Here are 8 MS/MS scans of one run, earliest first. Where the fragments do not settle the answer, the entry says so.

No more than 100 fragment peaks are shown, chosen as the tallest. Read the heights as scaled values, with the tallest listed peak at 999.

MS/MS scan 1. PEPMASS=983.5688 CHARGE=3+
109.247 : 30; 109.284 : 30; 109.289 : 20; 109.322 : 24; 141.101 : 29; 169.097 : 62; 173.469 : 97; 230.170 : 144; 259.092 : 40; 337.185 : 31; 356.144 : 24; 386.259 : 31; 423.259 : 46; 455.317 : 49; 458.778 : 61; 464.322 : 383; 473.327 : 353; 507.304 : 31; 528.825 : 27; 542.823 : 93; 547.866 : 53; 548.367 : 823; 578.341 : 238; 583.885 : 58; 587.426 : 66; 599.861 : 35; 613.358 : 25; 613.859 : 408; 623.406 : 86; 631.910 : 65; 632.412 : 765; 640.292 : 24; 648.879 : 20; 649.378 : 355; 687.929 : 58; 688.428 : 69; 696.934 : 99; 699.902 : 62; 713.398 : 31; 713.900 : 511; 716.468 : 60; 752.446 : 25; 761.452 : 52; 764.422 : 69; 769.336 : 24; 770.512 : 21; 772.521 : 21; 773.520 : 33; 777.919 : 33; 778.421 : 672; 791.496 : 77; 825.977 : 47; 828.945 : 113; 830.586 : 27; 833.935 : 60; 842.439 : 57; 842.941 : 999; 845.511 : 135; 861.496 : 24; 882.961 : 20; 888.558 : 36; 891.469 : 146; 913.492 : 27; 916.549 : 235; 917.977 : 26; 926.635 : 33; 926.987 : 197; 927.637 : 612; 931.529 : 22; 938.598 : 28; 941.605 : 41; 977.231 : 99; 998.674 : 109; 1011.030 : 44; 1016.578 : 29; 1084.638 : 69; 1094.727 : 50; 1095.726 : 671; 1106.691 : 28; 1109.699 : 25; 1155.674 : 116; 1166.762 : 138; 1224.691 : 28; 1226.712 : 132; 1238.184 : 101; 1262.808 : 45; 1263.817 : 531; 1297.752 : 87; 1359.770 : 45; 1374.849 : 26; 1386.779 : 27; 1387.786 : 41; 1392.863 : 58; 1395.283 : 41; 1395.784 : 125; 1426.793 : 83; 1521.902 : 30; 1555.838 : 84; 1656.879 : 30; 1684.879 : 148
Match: (+229.16)-K(+229.16)EEAPAAAAEEEPAPAPK(+229.16)PK(+229.16) as its M+1 isotope
How sure: 0.99
Also possible: -
Chemical formula: C121[13C]16H223N27[15N]4O39; Intensity explained: 88%; Taxon: Chaetomium thermophilum; Measured neutral mass: 2947.685 Da (M+1 peak)
Fragment assignments: 141.101: int AP-CO | 169.097: int AP | 230.170: intact tag | 259.092: int EE | 337.185: int PAPA | 356.144: int EEP | 423.259: b(3)++ | 455.317: y(2)-H2O | 458.778: b(4)++ | 464.322: y(4)++ | 473.327: y(2) | 507.304: b(5)++ | 542.823: b(6)++ | 548.367: y(6)++ | 578.341: b(7)++ | 583.885: y(7)++ | 587.426: b(1) | 613.859: b(8)++ | 623.406: int PAPK(+229.16) | 632.412: y(8)++ | 649.378: b(9)++ | 687.929: y(9)-H2O++ | 688.428: y(9)-H2O++ iso1 | 696.934: y(9)++ | 713.900: b(10)++ | 716.468: b(2) | 752.446: y(10)-H2O++ | 761.452: y(10)++ | 778.421: b(11)++ | 791.496: int PAPAPK(+229.16) | 825.977: y(11)++ | 830.586: y(3) | 833.935: b(12)-H2O++ | 842.941: b(12)++ | 845.511: b(3) | 861.496: y(12)++ | 882.961: b(13)-NH3++ | 888.558: a(4) | 891.469: b(13)++ | 916.549: b(4) | 917.977: b(14)-H2O++ | 926.987: b(14)++ | 927.637: y(4) | 977.231: prec-H2O+++ | 998.674: y(5) | 1011.030: b(16)++ | 1016.578: y(16)++ | 1084.638: b(6) | 1095.726: y(6) | 1155.674: b(7) | 1166.762: y(7) | 1226.712: b(8) | 1238.184: b(18)++ | 1263.817: y(8) | 1297.752: b(9) | 1374.849: y(9)-H2O | 1392.863: y(9) | 1426.793: b(10) | 1521.902: y(10) | 1555.838: b(11) | 1656.879: a(12) | 1684.879: b(12)

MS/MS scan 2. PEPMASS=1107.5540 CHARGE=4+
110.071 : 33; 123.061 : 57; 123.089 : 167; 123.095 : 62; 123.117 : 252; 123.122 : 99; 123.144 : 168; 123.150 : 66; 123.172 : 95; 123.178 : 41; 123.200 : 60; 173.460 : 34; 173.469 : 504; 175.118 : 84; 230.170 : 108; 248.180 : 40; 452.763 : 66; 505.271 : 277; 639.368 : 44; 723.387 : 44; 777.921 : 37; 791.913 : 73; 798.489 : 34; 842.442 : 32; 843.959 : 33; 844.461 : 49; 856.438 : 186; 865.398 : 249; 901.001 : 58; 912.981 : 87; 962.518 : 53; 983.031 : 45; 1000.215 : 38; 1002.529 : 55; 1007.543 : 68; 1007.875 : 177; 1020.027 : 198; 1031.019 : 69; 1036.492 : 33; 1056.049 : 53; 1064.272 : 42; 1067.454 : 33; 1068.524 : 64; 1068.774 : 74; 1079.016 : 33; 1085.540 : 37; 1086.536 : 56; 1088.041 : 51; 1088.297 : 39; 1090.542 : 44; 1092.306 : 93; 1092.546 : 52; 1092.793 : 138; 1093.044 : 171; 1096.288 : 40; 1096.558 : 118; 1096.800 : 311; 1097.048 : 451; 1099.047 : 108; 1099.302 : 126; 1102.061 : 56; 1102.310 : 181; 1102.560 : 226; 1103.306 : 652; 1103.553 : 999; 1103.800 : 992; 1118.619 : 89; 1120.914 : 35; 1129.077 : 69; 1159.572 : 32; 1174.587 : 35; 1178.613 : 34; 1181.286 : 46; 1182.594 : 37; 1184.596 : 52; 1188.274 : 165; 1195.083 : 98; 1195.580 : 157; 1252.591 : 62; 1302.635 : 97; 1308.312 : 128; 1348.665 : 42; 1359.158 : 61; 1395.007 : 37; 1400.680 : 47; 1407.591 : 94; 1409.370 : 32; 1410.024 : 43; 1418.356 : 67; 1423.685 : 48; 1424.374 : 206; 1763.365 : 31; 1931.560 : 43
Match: (+229.16)-GTGFGVRPTANTGHELVDAFVWVK(+229.16)PGGESDGTSDTSAAR with a sodium ion in place of a proton (+21.982 Da); the site is not settled
How sure: 0.40
Also possible: -
Measured neutral mass: 4426.187 Da
Fragment assignments: 110.071: immonium H | 175.118: y(1) | 230.170: intact tag | 452.763: b(7)++ | 505.271: y(5) | 723.387: b(13)++ | 791.913: b(14)++ | 856.438: b(15)++ | 865.398: y(9) | 912.981: b(16)++ | 962.518: b(17)++ | 1000.215: b(24)+++ | 1020.027: b(18)++ | 1036.492: y(18)++ | 1067.454: y(11) | 1103.306: prec-NH3++++ | 1103.553: prec-NH3++++ iso1 | 1103.800: prec-NH3++++ iso2 | 1120.914: b(28)+++ | 1129.077: b(20)++ | 1159.572: y(20)++ | 1178.613: b(21)++ | 1188.274: b(30)+++ | 1195.083: y(21)++ | 1195.580: y(21)++ iso1 | 1252.591: y(22)++ | 1308.312: b(34)+++ | 1418.356: b(38)+++

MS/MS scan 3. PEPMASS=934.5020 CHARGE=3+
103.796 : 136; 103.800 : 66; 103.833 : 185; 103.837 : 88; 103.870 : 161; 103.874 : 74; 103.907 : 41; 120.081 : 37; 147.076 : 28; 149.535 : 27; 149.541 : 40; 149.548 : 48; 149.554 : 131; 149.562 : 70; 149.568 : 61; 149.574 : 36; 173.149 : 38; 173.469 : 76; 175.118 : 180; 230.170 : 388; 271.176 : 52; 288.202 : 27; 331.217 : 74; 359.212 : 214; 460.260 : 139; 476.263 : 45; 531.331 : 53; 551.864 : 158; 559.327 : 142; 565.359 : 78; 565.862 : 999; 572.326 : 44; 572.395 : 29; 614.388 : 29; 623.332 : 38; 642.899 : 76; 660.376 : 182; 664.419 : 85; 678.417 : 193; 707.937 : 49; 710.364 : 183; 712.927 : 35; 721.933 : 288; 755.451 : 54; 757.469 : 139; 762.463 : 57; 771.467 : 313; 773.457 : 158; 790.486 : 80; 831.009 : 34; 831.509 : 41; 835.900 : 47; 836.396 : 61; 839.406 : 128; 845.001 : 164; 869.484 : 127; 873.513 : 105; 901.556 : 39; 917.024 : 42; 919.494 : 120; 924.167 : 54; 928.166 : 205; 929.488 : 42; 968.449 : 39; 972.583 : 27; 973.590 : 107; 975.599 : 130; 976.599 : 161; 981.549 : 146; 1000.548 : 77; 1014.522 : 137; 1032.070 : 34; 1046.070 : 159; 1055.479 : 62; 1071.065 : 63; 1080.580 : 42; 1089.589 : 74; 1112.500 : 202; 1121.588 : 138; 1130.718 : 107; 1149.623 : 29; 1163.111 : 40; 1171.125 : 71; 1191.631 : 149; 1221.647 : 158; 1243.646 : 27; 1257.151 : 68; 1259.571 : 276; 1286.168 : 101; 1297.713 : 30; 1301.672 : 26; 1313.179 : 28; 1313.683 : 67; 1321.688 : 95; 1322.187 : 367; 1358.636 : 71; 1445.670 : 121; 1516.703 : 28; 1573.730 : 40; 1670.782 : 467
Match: (+229.16)-ETVTLK(+229.16)PGASVFGSEESFGMIR as its M+1 isotope
How sure: 0.99
Also possible: -
Chemical formula: C119[13C]8H204N28[15N]2O38S; Intensity explained: 67%; Taxon: Chaetomium thermophilum; Measured neutral mass: 2800.484 Da (M+1 peak)
Fragment assignments: 120.081: immonium F | 175.118: y(1) | 230.170: intact tag | 271.176: y(2)-NH3 | 288.202: y(2) | 331.217: a(1) | 359.212: b(1) | 460.260: b(2) | 476.263: y(4) | 531.331: a(3) | 559.327: b(3) | 565.862: b(6)++ | 572.395: int TLK(+229.16) | 614.388: b(7)++ | 623.332: y(5) | 642.899: b(8)++ | 660.376: b(4) | 678.417: b(9)++ | 710.364: y(6) | 712.927: b(10)-H2O++ | 721.933: b(10)++ | 755.451: b(5)-H2O | 762.463: b(11)-H2O++ | 771.467: b(11)++ | 773.457: b(5) | 835.900: y(16)++ | 836.396: y(16)++ iso1 | 839.406: y(7) | 845.001: b(12)++ | 873.513: b(13)++ | 917.024: b(14)++ | 928.166: prec-H2O+++ | 968.449: y(8) | 981.549: b(15)++ | 1014.522: y(17)++ | 1046.070: b(16)++ | 1055.479: y(9) | 1071.065: y(18)++ | 1080.580: b(17)-H2O++ | 1089.589: b(17)++ | 1112.500: y(10) | 1121.588: y(19)++ | 1130.718: b(6) | 1163.111: b(18)++ | 1171.125: y(20)++ | 1191.631: b(19)++ | 1221.647: y(21)++ | 1257.151: b(20)++ | 1259.571: y(11) | 1313.683: b(21)++ | 1358.636: y(12) | 1445.670: y(13) | 1516.703: y(14) | 1573.730: y(15) | 1670.782: y(16)

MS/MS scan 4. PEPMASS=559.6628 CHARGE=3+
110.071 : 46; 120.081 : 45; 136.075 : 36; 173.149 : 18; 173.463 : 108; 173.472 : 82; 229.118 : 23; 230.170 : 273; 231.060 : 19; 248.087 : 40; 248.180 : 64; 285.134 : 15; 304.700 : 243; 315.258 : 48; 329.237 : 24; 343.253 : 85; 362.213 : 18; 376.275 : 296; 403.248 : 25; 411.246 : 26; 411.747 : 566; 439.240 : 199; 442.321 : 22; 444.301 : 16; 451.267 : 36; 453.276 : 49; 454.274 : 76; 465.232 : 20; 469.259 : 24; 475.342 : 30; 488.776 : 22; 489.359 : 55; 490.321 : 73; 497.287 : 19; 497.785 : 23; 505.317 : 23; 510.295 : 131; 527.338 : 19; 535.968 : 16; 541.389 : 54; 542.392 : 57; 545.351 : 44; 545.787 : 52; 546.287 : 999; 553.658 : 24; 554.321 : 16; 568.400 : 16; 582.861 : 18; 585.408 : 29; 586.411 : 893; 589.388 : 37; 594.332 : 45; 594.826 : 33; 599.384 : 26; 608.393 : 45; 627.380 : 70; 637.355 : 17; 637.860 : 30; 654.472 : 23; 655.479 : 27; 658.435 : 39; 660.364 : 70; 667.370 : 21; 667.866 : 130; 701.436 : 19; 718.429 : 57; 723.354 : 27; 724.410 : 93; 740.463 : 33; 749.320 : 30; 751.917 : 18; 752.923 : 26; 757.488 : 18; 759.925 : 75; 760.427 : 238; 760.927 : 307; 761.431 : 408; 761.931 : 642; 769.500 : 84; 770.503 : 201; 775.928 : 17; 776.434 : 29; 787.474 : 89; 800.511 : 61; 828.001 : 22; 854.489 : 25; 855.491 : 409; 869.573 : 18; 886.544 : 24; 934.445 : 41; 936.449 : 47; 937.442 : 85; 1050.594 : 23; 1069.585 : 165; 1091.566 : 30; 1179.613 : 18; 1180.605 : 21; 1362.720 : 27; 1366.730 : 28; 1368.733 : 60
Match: (+229.16)-IFHIDVDPLK(+229.16) with a sodium ion in place of a proton (+21.982 Da); the site is not settled
How sure: 0.90
Also possible: -
Taxon: Chaetomium thermophilum; Measured neutral mass: 1675.967 Da
Fragment assignments: 110.071: immonium H | 120.081: immonium F | 229.118: int ID | 230.170: intact tag | 285.134: int FH | 315.258: a(1) | 343.253: b(1) | 362.213: y(4)++ | 376.275: y(1) | 411.747: y(5)++ | 469.259: y(6)++ | 489.359: y(2) | 490.321: b(2) | 546.287: b(7)++ | 553.658: prec-H2O+++ | 568.400: y(3)-H2O | 586.411: y(3) | 594.332: y(8)++ | 599.384: a(3) | 627.380: b(3) | 667.866: y(9)++ | 740.463: b(4) | 855.491: b(5) | 1050.594: y(7) | 1091.566: b(7)

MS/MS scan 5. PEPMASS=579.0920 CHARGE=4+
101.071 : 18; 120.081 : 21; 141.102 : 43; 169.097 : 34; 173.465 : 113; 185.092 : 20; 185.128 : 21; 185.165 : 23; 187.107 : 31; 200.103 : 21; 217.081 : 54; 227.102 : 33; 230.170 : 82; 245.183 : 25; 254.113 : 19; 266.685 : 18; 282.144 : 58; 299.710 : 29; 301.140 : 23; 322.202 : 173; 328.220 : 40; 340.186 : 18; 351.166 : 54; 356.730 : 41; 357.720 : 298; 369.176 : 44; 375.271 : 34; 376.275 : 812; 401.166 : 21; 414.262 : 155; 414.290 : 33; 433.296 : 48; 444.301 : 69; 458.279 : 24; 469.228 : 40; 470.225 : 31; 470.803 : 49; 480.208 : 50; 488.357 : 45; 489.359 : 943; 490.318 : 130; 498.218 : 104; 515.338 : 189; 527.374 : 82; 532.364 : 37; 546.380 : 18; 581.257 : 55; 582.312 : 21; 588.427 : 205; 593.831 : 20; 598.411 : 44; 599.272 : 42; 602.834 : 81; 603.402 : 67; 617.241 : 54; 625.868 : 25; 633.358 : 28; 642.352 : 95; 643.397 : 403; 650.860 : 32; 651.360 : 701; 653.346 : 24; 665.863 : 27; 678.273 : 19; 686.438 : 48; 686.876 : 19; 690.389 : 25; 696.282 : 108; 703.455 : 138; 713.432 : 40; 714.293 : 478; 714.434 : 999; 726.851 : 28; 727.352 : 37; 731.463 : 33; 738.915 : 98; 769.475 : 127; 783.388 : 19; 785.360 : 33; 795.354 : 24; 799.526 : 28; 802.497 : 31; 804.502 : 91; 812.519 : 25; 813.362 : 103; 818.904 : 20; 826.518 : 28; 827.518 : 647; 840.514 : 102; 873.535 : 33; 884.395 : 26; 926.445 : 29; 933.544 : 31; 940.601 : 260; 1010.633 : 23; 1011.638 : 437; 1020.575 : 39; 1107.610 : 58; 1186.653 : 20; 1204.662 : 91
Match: (+229.16)-TLAQALLAPPSSETDVIK(+229.16) as its M+1 isotope
How sure: 0.99
Also possible: -
Chemical formula: C98[13C]8H180N22[15N]2O32; Intensity explained: 66%; Taxon: Chaetomium thermophilum; Measured neutral mass: 2312.339 Da (M+1 peak)
Fragment assignments: 101.071: immonium Q | 141.102: int AP-CO | 169.097: int AP | 185.092: int PS | 185.128: int LA | 200.103: int AQ | 217.081: int SE | 230.170: intact tag | 245.183: y(2)++ | 282.144: int PPS | 369.176: int PPSS | 376.275: y(1) | 401.166: int PSSE | 444.301: b(2) | 489.359: y(2) | 498.218: int PPSSE | 515.338: b(3) | 588.427: y(3) | 593.831: y(9)-H2O++ | 602.834: y(9)++ | 617.241: int PSSETD | 642.352: y(10)-H2O++ | 643.397: b(4) | 651.360: y(10)++ | 686.438: a(5) | 686.876: y(11)++ | 703.455: y(4) | 714.434: b(5) | 799.526: a(6) | 804.502: y(5) | 827.518: b(6) | 933.544: y(6) | 940.601: b(7) | 1011.638: b(8) | 1020.575: y(7) | 1107.610: y(8) | 1186.653: y(9)-H2O | 1204.662: y(9)

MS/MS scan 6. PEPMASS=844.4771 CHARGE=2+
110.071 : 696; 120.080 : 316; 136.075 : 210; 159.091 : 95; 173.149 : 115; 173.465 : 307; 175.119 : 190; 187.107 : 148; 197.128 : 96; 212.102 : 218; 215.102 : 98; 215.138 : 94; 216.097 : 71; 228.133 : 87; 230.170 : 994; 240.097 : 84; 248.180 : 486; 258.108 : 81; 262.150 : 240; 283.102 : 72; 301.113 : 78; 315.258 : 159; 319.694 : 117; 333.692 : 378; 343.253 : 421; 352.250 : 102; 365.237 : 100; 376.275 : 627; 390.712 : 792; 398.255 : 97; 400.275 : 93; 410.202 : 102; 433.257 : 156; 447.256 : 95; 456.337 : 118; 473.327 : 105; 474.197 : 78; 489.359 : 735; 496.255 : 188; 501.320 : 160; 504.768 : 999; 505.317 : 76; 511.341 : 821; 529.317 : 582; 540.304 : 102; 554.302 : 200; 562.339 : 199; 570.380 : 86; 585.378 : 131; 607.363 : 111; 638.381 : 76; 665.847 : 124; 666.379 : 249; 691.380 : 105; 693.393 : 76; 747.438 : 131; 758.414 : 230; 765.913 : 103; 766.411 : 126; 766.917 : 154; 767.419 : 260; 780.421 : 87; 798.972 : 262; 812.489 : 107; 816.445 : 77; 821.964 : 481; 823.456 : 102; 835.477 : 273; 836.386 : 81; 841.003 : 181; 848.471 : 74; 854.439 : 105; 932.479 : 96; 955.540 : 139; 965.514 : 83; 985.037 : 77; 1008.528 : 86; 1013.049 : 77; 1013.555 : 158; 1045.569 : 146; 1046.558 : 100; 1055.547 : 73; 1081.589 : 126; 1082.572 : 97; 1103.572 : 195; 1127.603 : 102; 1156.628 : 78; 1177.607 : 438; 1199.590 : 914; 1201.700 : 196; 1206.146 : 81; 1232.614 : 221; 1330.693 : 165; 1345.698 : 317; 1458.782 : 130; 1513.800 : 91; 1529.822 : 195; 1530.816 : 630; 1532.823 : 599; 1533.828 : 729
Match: (+229.16)-LLEAC(+57.02)FVDLK(+229.16) with a sodium ion in place of a proton (+21.982 Da) (unlocalised)
How sure: 0.90
Also possible: -
Taxon: Chaetomium thermophilum; Measured neutral mass: 1686.940 Da
Fragment assignments: 120.080: immonium F | 230.170: intact tag | 315.258: a(1) | 343.253: b(1) | 376.275: y(1) | 456.337: b(2) | 489.359: y(2) | 585.378: b(3) | 816.445: b(5) | 835.477: prec-H2O++ | 1103.572: y(7) | 1199.590: b(8) | 1232.614: y(8) | 1345.698: y(9)

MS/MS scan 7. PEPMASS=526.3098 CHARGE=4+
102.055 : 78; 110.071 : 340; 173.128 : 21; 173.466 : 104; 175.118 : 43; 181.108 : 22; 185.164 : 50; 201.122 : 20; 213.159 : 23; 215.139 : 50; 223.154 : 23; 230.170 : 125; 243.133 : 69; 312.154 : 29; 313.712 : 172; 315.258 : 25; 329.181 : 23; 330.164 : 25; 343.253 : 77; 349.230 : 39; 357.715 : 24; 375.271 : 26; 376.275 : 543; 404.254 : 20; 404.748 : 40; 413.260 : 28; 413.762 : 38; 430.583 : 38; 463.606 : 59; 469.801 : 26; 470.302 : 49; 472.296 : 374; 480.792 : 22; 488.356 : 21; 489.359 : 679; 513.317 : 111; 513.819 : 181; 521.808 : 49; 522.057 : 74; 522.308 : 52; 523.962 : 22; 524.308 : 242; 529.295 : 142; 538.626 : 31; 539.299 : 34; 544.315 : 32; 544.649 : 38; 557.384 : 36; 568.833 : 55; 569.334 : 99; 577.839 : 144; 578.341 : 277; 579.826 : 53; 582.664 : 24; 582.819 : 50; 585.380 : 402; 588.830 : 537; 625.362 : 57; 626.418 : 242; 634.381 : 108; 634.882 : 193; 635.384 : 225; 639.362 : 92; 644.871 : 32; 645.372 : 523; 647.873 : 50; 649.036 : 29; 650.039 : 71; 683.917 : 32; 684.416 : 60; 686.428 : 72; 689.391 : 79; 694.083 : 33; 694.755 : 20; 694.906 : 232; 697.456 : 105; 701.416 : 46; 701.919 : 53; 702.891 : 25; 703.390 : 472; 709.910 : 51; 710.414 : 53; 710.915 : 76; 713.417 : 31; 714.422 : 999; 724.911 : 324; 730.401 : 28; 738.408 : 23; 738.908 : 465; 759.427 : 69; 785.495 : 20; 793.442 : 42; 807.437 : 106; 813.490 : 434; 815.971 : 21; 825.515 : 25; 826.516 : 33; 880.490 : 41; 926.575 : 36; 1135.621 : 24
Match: (+229.16)-IELEVLESLQAHLK(+229.16) + a sodium ion in place of a proton (+21.982 Da) (site open)
How sure: 0.90
Also possible: -
Taxon: Chaetomium thermophilum; Measured neutral mass: 2101.210 Da
Fragment assignments: 102.055: immonium E | 110.071: immonium H | 173.128: int SL-CO | 185.164: int VL-CO | 201.122: int SL | 213.159: int VL | 215.139: int EL-CO | 230.170: intact tag | 243.133: int EL | 313.712: y(3)++ | 315.258: a(1) | 329.181: int SLQ | 343.253: b(1) | 349.230: y(4)++ | 376.275: y(1) | 404.748: y(5)-NH3++ | 413.260: y(5)++ | 430.583: y(9)+++ | 463.606: y(10)+++ | 469.801: y(6)++ | 472.296: b(2) | 489.359: y(2) | 513.317: y(7)++ | 521.808: prec-H2O++++ | 522.057: prec-NH3++++ | 522.308: prec-NH3++++ iso1 | 544.315: y(12)+++ | 544.649: y(12)+++ iso1 | 557.384: a(3) | 579.826: y(8)-H2O++ | 585.380: b(3) | 588.830: y(8)++ | 626.418: y(3) | 645.372: y(9)++ | 686.428: a(4) | 694.906: y(10)++ | 697.456: y(4) | 701.416: prec+++ | 714.422: b(4) | 759.427: y(11)++ | 785.495: a(5) | 807.437: b(12)++ | 813.490: b(5) | 815.971: y(12)++ | 825.515: y(5) | 880.490: y(13)++ | 926.575: b(6)

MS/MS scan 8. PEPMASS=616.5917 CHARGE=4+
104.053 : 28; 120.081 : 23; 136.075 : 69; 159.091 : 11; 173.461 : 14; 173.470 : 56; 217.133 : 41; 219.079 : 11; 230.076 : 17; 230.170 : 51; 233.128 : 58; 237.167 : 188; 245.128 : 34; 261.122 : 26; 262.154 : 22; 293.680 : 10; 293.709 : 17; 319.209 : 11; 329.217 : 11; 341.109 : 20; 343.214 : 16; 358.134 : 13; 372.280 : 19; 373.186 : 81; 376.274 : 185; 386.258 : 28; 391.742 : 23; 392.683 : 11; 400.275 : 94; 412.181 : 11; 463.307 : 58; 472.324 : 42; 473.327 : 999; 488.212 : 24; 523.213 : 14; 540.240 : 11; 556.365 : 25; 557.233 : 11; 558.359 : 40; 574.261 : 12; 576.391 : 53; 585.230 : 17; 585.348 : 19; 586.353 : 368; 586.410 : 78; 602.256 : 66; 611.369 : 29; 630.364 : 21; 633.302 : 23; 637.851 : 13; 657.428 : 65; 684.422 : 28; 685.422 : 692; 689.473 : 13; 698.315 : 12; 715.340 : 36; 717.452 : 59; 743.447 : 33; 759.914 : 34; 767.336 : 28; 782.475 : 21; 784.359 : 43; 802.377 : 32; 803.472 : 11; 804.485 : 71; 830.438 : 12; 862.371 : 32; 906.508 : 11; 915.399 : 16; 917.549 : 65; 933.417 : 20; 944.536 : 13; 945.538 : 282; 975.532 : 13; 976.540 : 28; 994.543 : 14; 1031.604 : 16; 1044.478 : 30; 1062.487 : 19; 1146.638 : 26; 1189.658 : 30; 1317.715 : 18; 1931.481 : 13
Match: (+229.16)-GLWVPYPFQN(+0.98)NLSMLPK(+229.16)
How sure: 0.80
Also possible: (+229.16)-GLWVPYPFQNN(+0.98)LSMLPK(+229.16) - 0.20
The fragments leave the site open.
Taxon: Chaetomium thermophilum; Measured neutral mass: 2462.338 Da
Fragment assignments, taking the likeliest candidate: 104.053: immonium M | 120.081: immonium F | 136.075: immonium Y | 159.091: immonium W | 217.133: int PF-CO | 219.079: int SM | 230.076: int N(+0.98)N | 230.170: intact tag | 233.128: int PY-CO | 237.167: y(2)++ | 245.128: int PF | 261.122: int PY | 293.709: y(3)++ | 358.134: int QN(+0.98)N | 372.280: a(2) | 373.186: int PFQ | 376.274: y(1) | 400.275: b(2) | 473.327: y(2) | 488.212: int PFQN(+0.98) | 558.359: a(3) | 586.353: b(3) | 586.410: y(3) | 602.256: int PFQN(+0.98)N | 633.302: int PYPFQ | 637.851: y(9)++ | 657.428: a(4) | 685.422: b(4) | 715.340: int PFQN(+0.98)NL | 717.452: y(4) | 759.914: y(11)++ | 782.475: b(5) | 804.485: y(5) | 917.549: a(6) | 945.538: b(6) | 1031.604: y(7) | 1146.638: y(8) | 1189.658: b(8) | 1317.715: b(9)

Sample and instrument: Taxonomy: Thermochaetoides thermophila. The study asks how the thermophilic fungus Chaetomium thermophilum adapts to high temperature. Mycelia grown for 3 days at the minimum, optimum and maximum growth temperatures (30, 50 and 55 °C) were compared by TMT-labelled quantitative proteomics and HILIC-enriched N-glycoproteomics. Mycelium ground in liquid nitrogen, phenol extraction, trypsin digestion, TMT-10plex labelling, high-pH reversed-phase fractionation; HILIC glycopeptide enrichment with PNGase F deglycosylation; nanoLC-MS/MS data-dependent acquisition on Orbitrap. Experimental condition: strain: CGMCC 3.17990; material: mycelium; medium: CCM medium; time: 3 days growth; temperature: 30, 50 and 55 °C mixed in one TMT set; fraction: 9. Digest: trypsin. Precursors were fragmented using HCD; instrument: Q Exactive Plus.